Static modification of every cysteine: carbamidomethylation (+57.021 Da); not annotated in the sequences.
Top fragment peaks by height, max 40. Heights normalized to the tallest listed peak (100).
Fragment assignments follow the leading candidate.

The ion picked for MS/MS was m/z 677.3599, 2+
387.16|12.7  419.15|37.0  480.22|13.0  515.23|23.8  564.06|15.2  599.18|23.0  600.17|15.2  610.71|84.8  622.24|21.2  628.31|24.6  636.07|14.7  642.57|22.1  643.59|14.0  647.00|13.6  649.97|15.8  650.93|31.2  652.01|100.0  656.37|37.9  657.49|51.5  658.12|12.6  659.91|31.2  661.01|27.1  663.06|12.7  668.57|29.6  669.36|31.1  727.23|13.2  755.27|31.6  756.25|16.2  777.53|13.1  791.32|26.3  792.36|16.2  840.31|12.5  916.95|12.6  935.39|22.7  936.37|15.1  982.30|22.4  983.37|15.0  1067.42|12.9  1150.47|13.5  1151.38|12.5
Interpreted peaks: no assignments
Candidate: no reliable match
Precursor neutral mass: 1352.705 Da

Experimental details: Conditions of this sample: material: liver. Proteolysis: trypsin. Precursors were fragmented using CID. Fragment m/z values are accurate only to about 0.5.